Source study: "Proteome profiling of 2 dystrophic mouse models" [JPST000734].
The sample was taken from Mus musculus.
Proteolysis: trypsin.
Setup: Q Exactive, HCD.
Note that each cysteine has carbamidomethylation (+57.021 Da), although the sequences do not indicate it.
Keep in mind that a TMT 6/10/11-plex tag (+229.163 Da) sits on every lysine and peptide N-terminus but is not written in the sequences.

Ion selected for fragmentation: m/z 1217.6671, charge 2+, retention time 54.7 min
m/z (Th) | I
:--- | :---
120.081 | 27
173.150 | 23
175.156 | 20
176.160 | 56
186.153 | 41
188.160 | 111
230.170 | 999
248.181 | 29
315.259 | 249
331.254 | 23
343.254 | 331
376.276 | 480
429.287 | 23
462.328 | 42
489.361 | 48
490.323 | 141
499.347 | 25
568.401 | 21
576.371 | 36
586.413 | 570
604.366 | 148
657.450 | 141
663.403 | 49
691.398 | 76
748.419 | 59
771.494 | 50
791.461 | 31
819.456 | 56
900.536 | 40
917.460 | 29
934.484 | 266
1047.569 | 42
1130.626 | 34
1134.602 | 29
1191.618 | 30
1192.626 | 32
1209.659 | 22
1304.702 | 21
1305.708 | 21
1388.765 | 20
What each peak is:
y1	376.28
y2	489.36
y3	586.41
y4	657.45
y5	771.49
y6	900.54
y8	1130.63
b1	343.25
b2	490.32
b3	604.37
b4	691.40
b5	748.42
b6	819.46
b7	934.48
b8	1047.57
b9	1134.60
b10	1191.62
b11	1304.70
y3-H2O	568.40
b7-NH3	917.46
a1	315.26
a2	462.33
a3	576.37
a4	663.40
a6	791.46
F immonium	120.08
cleaved tag	230.17
b10 M+1	1192.63
b11 M+1	1305.71
Ranking:
#1 IFNSGADLSGITEENAPLK, firm
Mods: only the fixed ones
Error: +1.6 ppm
Explained intensity: 91%
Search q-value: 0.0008
Protein: Alpha-1-antitrypsin 1-5 (Serpina1e, Q00898)
Measured neutral mass: 2433.320 Da